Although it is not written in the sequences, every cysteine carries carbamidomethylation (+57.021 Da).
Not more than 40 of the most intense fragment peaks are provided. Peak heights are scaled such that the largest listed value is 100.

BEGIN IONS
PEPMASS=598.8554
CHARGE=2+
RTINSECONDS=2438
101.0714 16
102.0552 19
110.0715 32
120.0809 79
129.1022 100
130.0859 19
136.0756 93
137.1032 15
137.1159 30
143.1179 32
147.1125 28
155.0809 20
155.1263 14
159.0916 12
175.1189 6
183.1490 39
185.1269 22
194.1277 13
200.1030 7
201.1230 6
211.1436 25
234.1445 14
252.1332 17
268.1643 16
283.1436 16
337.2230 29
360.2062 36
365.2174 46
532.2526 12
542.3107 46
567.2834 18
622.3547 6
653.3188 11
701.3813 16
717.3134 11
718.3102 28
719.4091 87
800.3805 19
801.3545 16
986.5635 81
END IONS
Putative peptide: IPPGIPPGVPSR(+10.01) (very strong)
Elemental formula: C49[13C]6H91N11[15N]4O14; Calculated mass: 1195.6953 Da; Explained intensity: 39%; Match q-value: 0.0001; Precursor neutral mass: 1195.696 Da; Order taken from the database: P3-G4, P7-S11
Identified fragments: 183.1490: a2, 185.1269: y1, 211.1436: b2, 252.1332: PPG internal, 268.1643: PGI internal, 337.2230: a4, 360.2062: y7^2, 365.2174: b4, 542.3107: y11^2, 622.3547: y6, 719.4091: y7, 986.5635: y10

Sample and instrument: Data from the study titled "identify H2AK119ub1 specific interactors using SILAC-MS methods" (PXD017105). Derived from Homo sapiens. Sample conditions: strain: HEK293T; material: nuclear extract pull-down; extract: mononucleosome pull-down, in-gel digest; bait: H2AK119ub1 mononucleosome and unmodified H2A mononucleosome mixed. Protease: trypsin. Instrument: Q Exactive; fragmentation: HCD.